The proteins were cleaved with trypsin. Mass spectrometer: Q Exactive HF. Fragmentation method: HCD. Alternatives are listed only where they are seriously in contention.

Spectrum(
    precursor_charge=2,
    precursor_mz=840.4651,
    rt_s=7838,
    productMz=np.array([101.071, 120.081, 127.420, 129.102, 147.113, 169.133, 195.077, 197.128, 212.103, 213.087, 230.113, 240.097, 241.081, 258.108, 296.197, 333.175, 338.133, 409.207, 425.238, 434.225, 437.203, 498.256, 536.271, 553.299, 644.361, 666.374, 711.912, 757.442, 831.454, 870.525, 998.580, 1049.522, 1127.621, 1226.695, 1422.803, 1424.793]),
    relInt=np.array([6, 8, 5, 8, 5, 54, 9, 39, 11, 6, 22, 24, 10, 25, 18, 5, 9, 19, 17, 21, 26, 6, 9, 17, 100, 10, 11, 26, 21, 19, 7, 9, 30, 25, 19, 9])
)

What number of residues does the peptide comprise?
15 residues long.

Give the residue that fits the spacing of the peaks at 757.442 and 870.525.
Delta = 113.083; match: leucine or isoleucine (L/I) (residue mass 113.084).

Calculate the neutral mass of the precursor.
Neutral mass: 1678.916 Da; formula: (m/z − 1.00728) × 2.

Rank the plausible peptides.
- QEPVVEQLLPLTADK (firm, 99%)

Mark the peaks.
147.113 (y1); 333.175 (y3); 434.225 (y4); 644.361 (y6); 757.442 (y7); 870.525 (y8); 998.580 (y9); 1127.621 (y10); 1226.695 (y11); 1422.803 (y13); 711.912 (y13++); 258.108 (b2); 553.299 (b5); 129.102 (y1-H2O); 240.097 (b2-H2O); 241.081 (b2-NH3); 338.133 (b3-NH3); 437.203 (b4-NH3); 536.271 (b5-NH3); 101.071 (a1); 230.113 (a2); 831.454 (prec-H2O++); 169.133 (int PV-CO); 197.128 (int PV); 296.197 (int PVV); 425.238 (int EPVV); 498.256 (int PLTAD)

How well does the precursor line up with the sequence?
The calculated m/z equals 840.4644; accordingly, the error equals +0.9 ppm.